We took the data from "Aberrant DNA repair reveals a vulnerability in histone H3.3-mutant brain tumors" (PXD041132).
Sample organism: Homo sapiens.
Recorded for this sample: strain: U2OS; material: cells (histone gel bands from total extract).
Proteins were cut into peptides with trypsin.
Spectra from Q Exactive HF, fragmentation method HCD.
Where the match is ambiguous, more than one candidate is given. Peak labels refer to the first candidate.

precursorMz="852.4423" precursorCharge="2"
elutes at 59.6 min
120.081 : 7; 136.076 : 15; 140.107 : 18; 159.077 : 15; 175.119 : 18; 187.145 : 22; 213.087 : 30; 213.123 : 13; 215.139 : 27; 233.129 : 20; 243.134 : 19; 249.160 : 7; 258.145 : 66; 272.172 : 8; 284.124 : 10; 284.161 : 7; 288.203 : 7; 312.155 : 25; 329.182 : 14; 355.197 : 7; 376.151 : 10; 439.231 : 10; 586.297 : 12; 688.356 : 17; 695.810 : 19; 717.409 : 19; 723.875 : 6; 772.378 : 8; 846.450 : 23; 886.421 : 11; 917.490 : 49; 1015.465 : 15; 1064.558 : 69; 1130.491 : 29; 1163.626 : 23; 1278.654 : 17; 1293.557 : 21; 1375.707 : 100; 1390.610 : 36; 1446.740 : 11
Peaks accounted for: y1 (175.119); y2 (288.203); y5 (717.409); y6 (846.450); y7 (917.490); y8 (1064.558); y9 (1163.626); y10 (1278.654); y11 (1375.707); y11²⁺ (688.356); y12 (1446.740); y12²⁺ (723.875); b2 (159.077); b3 (258.145); b4 (329.182); internal PD (213.087); internal APD (284.124); internal PDV (312.155); imm(F) (120.081)
Candidate peptides:
- TGVAPDVFAENMK[Propionyl]LR, probability 85%
Formula: C75H122N20O23S
Calculated monoisotopic mass: 1702.8712 Da
Mass error: -0.7 ppm
Bonds covered: 11 of 14
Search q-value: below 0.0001
Protein: Hydroxymethylglutaryl-CoA synthase, cytoplasmic (HMGCS1, Q01581)
Taxon: Homo sapiens